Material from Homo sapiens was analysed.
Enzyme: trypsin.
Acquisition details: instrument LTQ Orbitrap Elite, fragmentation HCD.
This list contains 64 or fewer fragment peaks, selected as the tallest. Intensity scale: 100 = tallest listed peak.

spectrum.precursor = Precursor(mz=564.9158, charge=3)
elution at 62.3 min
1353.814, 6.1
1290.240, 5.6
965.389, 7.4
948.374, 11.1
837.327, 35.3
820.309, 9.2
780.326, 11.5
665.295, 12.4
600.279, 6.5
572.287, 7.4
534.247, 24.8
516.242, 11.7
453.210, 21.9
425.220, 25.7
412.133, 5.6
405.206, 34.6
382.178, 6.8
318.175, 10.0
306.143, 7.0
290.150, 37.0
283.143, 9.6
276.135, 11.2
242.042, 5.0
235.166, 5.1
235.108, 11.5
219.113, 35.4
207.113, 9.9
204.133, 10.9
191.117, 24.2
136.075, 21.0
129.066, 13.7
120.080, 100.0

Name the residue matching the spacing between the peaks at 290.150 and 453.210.
The spacing of 163.060 matches tyrosine (Y), whose residue mass is 163.063.

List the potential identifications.
FAAYFQQGDMESNGK
Probability: 99%

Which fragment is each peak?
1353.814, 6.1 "?"
1290.240, 5.6 "?"
965.389, 7.4 "y9"
948.374, 11.1 "y9-NH3"
837.327, 35.3 "y8"
820.309, 9.2 "y8-NH3"
780.326, 11.5 "y7"
665.295, 12.4 "y6"
600.279, 6.5 "b5"
572.287, 7.4 "a5"
534.247, 24.8 "y5"
516.242, 11.7 "y5-H2O"
453.210, 21.9 "b4"
425.220, 25.7 "a4"
412.133, 5.6 "?"
405.206, 34.6 "y4"
382.178, 6.8 "?"
318.175, 10.0 "y3"
306.143, 7.0 "internal-AAY"
290.150, 37.0 "b3"
283.143, 9.6 "?"
276.135, 11.2 "internal-FQ"
242.042, 5.0 "?"
235.166, 5.1 "?"
235.108, 11.5 "internal-AY"
219.113, 35.4 "b2"
207.113, 9.9 "internal-AY-CO"
204.133, 10.9 "y2"
191.117, 24.2 "a2"
136.075, 21.0 "imm Y"
129.066, 13.7 "?"
120.080, 100.0 "imm F"

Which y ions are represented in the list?
y2, y3, y4, y5, y6, y7, y8 and y9.

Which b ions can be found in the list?
b2, b3, b4 and b5.

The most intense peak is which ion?
m/z 120.080 represents imm F, namely the immonium ion of phenylalanine.